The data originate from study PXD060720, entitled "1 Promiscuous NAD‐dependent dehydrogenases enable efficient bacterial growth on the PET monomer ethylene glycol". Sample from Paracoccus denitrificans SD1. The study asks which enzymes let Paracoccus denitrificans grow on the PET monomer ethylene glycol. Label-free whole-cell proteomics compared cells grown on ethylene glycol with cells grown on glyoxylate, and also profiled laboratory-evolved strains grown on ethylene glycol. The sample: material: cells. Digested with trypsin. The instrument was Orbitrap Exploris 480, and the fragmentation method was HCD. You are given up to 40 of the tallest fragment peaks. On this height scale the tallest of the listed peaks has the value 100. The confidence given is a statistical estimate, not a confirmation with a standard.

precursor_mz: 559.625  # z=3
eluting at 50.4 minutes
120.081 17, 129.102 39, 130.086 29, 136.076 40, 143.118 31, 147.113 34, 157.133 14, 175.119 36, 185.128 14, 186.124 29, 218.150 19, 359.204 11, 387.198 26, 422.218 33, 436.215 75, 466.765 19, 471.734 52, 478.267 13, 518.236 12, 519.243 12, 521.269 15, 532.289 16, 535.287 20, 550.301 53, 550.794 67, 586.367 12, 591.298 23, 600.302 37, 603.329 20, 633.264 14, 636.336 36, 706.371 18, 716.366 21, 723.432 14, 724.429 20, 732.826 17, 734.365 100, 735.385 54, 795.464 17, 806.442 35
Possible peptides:
1. IRFDAMHAVTGPYAK [high]
PTMs: none
Matched intensity: 56%
Cleavages seen: 10 of 14
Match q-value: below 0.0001
Source protein: phosphoglucomutase (alpha-D-glucose-1,6-bisphosphate-dependent) (Pden_4423, A1BAE3)
Position in protein: 208-222
Species: Paracoccus denitrificans
Neutral mass: 1675.853 Da
Peak identities:
| m/z | ion |
|---|---|
| 147.113 | y1 |
| 218.150 | y2 |
| 478.267 | y4 |
| 535.287 | y5 |
| 636.336 | y6 |
| 806.442 | y8 |
| 532.289 | b4 |
| 603.329 | b5 |
| 734.365 | b6 |
| 436.215 | b7^2 |
| 471.734 | b8^2 |
| 521.269 | b9^2 |
| 600.302 | b11^2 |
| 129.102 | y1-18 |
| 130.086 | y1-17 |
| 359.204 | y7-18^2 |
| 591.298 | b11-18^2 |
| 706.371 | a6 |
| 120.081 | Imm-F |
| 136.076 | Imm-Y |